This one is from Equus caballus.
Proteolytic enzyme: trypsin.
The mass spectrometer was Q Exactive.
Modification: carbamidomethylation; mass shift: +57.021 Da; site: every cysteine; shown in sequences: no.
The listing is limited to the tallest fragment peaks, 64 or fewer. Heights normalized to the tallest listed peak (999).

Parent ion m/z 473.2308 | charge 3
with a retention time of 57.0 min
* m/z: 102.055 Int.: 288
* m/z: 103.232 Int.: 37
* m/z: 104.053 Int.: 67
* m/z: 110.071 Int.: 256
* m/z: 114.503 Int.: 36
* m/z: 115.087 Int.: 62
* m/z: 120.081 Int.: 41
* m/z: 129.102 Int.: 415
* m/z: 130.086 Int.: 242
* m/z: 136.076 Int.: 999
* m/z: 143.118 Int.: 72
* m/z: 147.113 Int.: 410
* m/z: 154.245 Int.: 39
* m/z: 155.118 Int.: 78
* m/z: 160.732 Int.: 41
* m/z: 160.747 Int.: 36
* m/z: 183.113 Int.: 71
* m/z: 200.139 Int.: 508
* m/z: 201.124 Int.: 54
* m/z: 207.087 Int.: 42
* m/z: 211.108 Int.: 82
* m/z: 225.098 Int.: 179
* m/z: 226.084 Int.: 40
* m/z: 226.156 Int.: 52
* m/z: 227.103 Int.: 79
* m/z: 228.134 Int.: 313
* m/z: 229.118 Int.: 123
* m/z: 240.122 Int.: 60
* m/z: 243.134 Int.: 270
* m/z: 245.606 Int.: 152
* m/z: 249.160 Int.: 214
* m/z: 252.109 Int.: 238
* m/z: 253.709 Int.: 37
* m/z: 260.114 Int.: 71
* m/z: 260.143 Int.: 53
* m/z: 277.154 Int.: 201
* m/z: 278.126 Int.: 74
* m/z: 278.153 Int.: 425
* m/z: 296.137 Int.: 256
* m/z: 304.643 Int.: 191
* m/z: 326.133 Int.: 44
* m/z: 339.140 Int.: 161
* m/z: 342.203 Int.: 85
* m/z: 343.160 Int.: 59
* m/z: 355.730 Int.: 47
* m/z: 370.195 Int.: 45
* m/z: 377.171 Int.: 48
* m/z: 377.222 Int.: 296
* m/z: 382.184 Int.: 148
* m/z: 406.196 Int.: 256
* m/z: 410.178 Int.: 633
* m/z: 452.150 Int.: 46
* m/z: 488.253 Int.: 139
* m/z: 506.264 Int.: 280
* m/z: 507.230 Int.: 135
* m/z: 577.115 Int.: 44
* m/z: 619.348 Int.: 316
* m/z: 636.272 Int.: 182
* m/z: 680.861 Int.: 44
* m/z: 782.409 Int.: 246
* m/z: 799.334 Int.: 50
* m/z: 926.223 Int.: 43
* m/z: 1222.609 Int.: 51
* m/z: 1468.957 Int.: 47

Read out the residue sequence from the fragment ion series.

Given a precursor m/z of 473.2308 and a charge of 3+, the neutral mass equals 1416.671 Da.

y-ion series, C-terminus onward, starting at 19.018 (water plus a proton):
y1 147.113: +128.095 = K
y2 278.153: +131.040 = M
y3 377.222: +99.069 = V
y4 506.264: +129.042 = E
y5 619.348: +113.084 = L/I
y6 782.409: +163.061 = Y
Final y -> MH+: 635.27 = an unassigned stretch

The b ladder begins at 1.007 (a proton) and is read from the N-terminus:
b ion 296.137: +295.130 = an unassigned stretch
b ion 410.178: +114.041 = N
b ion 507.230: +97.052 = P
b ion 636.272: +129.042 = E
b ion 799.334: +163.062 = Y

What the steps support is <295.130>NPEYLEVMK; they leave the rest open. I and L are not distinguished.

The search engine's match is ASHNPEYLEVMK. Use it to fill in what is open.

Gap 295.130 -> ASH (295.128)
The peptide's calculated mass is 1416.671 Da.

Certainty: 99%
Matched peaks:
147.113 → y1
278.153 → y2
377.222 → y3
506.264 → y4
619.348 → y5
782.409 → y6
296.137 → b3
410.178 → b4
507.230 → b5
636.272 → b6
799.334 → b7
129.102 → y1-H2O
130.086 → y1-NH3
260.143 → y2-H2O
488.253 → y4-H2O
278.126 → b3-H2O
245.606 → b5-NH3²⁺
382.184 → a4
201.124 → int EV-CO
207.087 → int SH-H2O
211.108 → int EV-H2O
225.098 → int SH
227.103 → int PE
229.118 → int EV
243.134 → int LE
249.160 → int YL-CO
252.109 → int HN
277.154 → int YL
339.140 → int SHN
342.203 → int LEV
406.196 → int EYL
102.055 → imm E
104.053 → imm M
110.071 → imm H
136.076 → imm Y